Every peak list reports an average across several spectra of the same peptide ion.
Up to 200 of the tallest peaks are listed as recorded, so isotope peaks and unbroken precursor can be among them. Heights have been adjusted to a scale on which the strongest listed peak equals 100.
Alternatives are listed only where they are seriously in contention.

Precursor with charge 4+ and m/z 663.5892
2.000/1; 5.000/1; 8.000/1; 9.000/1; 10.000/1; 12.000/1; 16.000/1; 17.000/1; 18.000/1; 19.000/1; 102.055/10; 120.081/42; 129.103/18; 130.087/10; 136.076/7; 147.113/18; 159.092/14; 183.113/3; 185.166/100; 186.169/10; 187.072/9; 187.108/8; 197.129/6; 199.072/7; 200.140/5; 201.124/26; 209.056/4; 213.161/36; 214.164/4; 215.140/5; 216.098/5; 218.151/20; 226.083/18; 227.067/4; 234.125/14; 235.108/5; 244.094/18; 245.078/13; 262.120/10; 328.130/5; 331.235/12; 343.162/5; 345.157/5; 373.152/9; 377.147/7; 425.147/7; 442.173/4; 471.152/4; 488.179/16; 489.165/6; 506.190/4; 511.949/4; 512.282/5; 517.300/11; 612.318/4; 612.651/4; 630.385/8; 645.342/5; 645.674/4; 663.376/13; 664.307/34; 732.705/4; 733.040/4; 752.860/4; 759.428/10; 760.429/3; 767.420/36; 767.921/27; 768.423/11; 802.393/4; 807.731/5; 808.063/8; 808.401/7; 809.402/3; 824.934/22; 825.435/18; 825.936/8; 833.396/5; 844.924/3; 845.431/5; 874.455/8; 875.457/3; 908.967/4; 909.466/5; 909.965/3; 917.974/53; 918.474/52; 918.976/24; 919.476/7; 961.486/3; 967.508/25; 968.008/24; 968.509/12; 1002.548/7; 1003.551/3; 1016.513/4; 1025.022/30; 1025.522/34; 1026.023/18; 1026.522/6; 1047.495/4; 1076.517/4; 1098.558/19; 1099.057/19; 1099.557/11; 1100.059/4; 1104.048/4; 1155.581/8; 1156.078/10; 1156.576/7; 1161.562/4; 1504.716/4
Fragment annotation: 147.11 = y1, 218.15 = y2, 331.24 = y3, 517.30 = y5, 630.39 = y6, 759.43 = y7, 874.46 = y8, 1002.55 = y9, 767.42 = y13^2, 511.95 = y13^3, 824.93 = y14^2, 917.97 = y15^2, 612.32 = y15^3, 967.51 = y16^2, 645.34 = y16^3, 1025.02 = y17^2, 1098.56 = y18^2, 732.71 = y18^3, 1155.58 = y19^2, 213.16 = b2, 129.10 = y1-H2O, 130.09 = y1-NH3, 200.14 = y2-H2O, 201.12 = y2-NH3, 908.97 = y15-H2O^2, 909.47 = y15-NH3^2, 1016.51 = y17-NH3^2, 185.17 = a2, 187.07 = internal-GE, 216.10 = internal-EN-CO, 226.08 = internal-EN-H2O, 227.07 = internal-DE-H2O, 234.13 = internal-NF-CO, 244.09 = internal-EN, 245.08 = internal-DE, 262.12 = internal-NF, 343.16 = internal-VEN, 377.15 = internal-NFD, 506.19 = internal-ENFD, 102.06 = imm E, 120.08 = imm F, 159.09 = imm W, 186.17 = a2 13C, 214.16 = b2 13C, 512.28 = y13^3 13C, 612.65 = y15^3 13C, 645.67 = y16^3 13C, 733.04 = y18^3 13C, 760.43 = y7 13C, 767.92 = y13^2 13C, 768.42 = y13^2 13C2, 825.44 = y14^2 13C, 825.94 = y14^2 13C2, 875.46 = y8 13C, 909.97 = y15-NH3^2 13C, 918.47 = y15^2 13C, 918.98 = y15^2 13C2, 919.48 = y15^2 13C3, 968.01 = y16^2 13C, 968.51 = y16^2 13C2, 1003.55 = y9 13C, 1025.52 = y17^2 13C, 1026.02 = y17^2 13C2, 1026.52 = y17^2 13C3, 1099.06 = y18^2 13C, 1099.56 = y18^2 13C2, 1100.06 = y18^2 13C3, 1156.08 = y19^2 13C, 1156.58 = y19^2 13C2
Assignment: IVENFDVWDFRLDKDELGEIAK (almost certain, 99%)
Elemental formula: C121H183N29O38 | Monoisotopic mass: 2650.3279 Da | Share of listed intensity explained: 82%

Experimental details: The sample is from Escherichia coli. The fragmentation method was HCD.